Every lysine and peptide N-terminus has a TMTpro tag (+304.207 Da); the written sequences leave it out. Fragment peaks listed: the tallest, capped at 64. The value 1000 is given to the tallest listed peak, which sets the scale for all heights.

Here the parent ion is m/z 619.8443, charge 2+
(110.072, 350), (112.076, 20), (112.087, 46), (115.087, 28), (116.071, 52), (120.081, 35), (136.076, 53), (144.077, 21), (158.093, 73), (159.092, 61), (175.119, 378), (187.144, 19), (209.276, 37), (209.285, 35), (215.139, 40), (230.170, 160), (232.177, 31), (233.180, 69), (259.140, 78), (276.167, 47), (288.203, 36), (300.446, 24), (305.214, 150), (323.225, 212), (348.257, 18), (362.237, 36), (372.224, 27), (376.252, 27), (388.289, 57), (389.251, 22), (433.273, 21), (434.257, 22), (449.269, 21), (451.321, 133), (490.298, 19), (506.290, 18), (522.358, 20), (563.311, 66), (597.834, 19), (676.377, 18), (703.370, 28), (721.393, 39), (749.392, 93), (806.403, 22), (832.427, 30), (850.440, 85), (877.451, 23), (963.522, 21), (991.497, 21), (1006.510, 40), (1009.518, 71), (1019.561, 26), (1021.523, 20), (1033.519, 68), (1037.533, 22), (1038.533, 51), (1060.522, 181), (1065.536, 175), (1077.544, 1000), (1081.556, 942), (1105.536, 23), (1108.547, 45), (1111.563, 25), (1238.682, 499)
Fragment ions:
| m/z | ion |
|---|---|
| 1238.682 | parent |
| 175.119 | y1 |
| 305.214 | tag ion |
| 749.392 | b5 |
| 850.440 | b6 |
| 259.140 | y2-NH3 |
| 158.093 | y1-NH3 |
| 563.311 | b4 |
| 159.092 | imm W |
| 276.167 | y2 |
| 112.087 | imm R-NH3 |
| 721.393 | a5 |
| 362.237 | b1 |
| 832.427 | b6-H2O |
| 372.224 | y3-NH3 |
| 877.451 | y8 |
| 389.251 | y3 |
| 963.522 | b7 |
| 449.269 | b2 |
| 490.298 | y4 |
| 676.377 | y5 |
| 506.290 | b3 |
Best match: GSGGWTLTR, probability 99%
Modifications: only the fixed ones; Chemical formula: C48[13C]7H88N14[15N]2O16; Theoretical neutral mass: 1237.6740 Da; Precursor error: +0.1 ppm; Explained intensity: 30%; Bond coverage: 8 of 8; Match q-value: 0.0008; From protein: D-aspartate oxidase (DDO, Q99489); Organism: Homo sapiens; Neutral mass: 1237.674 Da

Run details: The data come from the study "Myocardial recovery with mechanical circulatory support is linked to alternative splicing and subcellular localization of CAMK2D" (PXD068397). Sampled organism(s): Homo sapiens. The proteins had been digested by trypsin. MS instrument: Q Exactive HF-X. Where isotope peaks gave a fragment's charge, it was converted to its singly charged m/z.